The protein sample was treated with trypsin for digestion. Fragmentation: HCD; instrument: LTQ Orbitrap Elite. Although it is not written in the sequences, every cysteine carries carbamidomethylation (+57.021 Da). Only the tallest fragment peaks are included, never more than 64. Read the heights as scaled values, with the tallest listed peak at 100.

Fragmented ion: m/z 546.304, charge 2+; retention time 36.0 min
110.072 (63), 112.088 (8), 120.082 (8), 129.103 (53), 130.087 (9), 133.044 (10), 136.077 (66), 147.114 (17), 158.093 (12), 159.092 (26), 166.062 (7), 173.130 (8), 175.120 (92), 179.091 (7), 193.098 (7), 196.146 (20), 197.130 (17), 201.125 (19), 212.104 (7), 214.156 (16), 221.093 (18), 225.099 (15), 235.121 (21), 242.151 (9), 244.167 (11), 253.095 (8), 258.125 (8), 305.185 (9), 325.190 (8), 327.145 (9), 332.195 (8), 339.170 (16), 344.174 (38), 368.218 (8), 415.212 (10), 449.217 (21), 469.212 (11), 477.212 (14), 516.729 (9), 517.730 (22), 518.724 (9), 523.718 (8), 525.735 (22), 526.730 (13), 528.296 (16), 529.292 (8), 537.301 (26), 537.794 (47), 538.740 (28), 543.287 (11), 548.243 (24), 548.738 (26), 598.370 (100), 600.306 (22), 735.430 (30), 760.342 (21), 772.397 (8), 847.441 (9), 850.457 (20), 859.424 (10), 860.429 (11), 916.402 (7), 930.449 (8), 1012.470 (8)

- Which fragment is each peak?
  175.120 is y1+ +R | 598.370 is y5+ | 735.430 is y6+ +H | 368.218 is y6++ | 850.457 is y7+ +D | 242.151 is b2+ +QL | 158.093 is y1-NH3+ | 339.170 is b3-H2O+ | 477.212 is b4-NH3+ | 214.156 is a2+ | 537.301 is parent-H2O++ | 537.794 is parent-NH3++ | 325.190 is PNI internal | 110.072 is immonium H | 112.088 is immonium R-NH3

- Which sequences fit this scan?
  QLDHPNIVR
Estimated probability: 98%
Could also be: none close
Probably co-isolated: YGLCGPNGAGK (2+, m/z 547.26): 147.114 is y1+ | 221.093 is b2+ | 332.195 is y4+ | 543.287 is y6+ | 760.342 is y8+ | 930.449 is y10+